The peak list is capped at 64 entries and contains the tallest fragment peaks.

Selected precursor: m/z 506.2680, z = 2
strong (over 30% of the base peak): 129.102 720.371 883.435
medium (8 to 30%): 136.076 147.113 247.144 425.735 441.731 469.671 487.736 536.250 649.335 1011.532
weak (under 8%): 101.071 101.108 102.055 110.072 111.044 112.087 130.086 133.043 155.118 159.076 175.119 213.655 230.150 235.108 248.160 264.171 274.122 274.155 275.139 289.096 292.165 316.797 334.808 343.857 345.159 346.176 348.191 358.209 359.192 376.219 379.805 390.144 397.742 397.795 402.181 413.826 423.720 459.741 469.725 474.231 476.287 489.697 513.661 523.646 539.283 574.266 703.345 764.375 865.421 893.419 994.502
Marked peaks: y1 147.113; y2 248.160; y3 376.219; y4 536.250; y5 649.335; y6 720.371; y7 883.435; b2 292.165; b4 476.287; b6 764.375; b7 865.421; y1-H2O 129.102; y1-NH3 130.086; y2-H2O 230.150; y3-H2O 358.209; y3-NH3 359.192; y6-NH3 703.345; b2-H2O 274.155; b2-NH3 275.139; b3-NH3 346.176; a1 101.108; a2 264.171; precursor 1011.532; YA internal 235.108; LC(cam) internal 274.122; C(cam)Q internal 289.096; ALC(cam) internal 345.159; YAL internal 348.191; C(cam)QT internal 390.144; LC(cam)Q internal 402.181; Imm-Q 101.071; Imm-C(cam) 133.043; Imm-Y 136.076
Peptide: KYALC(cam)QTK, high
Formula: C44H74N12O13S | Theoretical neutral mass: 1010.5219 Da | Mass error: -0.4 ppm | Intensity explained: 69% | Bonds covered: 7 of 7 | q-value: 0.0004 | Residues whose order the peaks leave open: none

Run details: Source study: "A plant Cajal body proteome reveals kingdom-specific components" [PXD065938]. The specimen is from Nicotiana benthamiana. Conditions of this sample: material: leaf; extract: streptavidin-enriched biotinylated proteins; treatment: biotin labelling; method: Q Exactive HF, top7; pooled peak list. Cleavage enzyme: trypsin. These are deconvoluted peaks, so an ion of higher charge, the precursor included, can appear at its 1+ m/z.